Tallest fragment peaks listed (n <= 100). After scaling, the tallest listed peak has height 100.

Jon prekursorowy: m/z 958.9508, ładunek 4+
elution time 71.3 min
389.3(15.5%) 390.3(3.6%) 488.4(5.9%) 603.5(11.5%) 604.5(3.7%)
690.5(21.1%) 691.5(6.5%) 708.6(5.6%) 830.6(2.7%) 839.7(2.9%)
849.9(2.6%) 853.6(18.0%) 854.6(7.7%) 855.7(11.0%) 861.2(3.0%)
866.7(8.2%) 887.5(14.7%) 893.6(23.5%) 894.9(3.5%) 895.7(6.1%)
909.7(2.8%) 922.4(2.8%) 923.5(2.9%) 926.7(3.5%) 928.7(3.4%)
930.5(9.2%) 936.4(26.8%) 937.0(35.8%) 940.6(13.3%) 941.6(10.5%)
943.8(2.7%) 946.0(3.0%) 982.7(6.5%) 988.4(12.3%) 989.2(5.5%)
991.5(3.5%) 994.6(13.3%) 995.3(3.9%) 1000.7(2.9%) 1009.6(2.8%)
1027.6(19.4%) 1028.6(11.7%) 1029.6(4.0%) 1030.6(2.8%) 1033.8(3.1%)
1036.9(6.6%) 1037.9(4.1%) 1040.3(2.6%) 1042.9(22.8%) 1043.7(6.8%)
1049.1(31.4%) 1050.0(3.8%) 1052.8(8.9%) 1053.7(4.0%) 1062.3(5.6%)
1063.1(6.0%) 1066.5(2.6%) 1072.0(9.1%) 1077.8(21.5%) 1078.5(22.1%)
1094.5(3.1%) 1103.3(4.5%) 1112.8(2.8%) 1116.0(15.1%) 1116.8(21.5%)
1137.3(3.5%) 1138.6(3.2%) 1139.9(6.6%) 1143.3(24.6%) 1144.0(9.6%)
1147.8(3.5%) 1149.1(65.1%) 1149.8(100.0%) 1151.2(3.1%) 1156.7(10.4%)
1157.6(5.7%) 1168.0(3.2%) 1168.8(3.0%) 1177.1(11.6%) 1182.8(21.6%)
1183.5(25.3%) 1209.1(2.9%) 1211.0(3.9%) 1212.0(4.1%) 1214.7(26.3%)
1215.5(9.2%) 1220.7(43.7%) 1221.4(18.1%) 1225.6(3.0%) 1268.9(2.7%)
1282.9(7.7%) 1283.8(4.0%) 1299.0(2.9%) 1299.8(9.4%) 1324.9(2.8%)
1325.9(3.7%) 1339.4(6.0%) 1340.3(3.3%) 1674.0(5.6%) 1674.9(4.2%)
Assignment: SPRPDASIVQHINPFEEGETEDDLESSYSDVTIR
Estimated probability: 99%
Modified residues: none; Mass error: +0.8 ppm; Intensity explained: 39%; Bonds covered: 15 of 33; Species: Rattus norvegicus; Residues whose order the peaks leave open: S1-N13, P14-F15, E16-E19, E21-D23
Fragment annotation:
  389.3 y3
  488.4 y4
  603.5 y5
  690.5 y6
  853.6 y7
  940.6 y8
  1027.6 y9
  1156.7 y10
  708.6 b13++
  830.6 b15++
  1052.8 b19++
  1103.3 b20++
  1282.9 b23++
  855.7 b23+++
  1339.4 b24++
  936.4 b25+++
  1077.8 b29+++
  1116.0 b30+++
  1149.1 b31+++
  1182.8 b32+++
  1220.7 b33+++
  1009.6 y9-H2O
  1138.6 y10-H2O
  988.4 b18++ or b27-H2O+++
  390.3 y3 isotope
  604.5 y5 isotope
  691.5 y6 isotope
  854.6 y7 isotope
  1028.6 y9 isotope
  1157.6 y10 isotope

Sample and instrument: The sample was sourced from Rattus norvegicus. Recorded for this sample: material: neonatal rat cardiomyocytes, membrane protein fraction. Digestion: trypsin. Run on Orbitrap Fusion Lumos. MS2 resolution: low (0.5 m/z tolerance).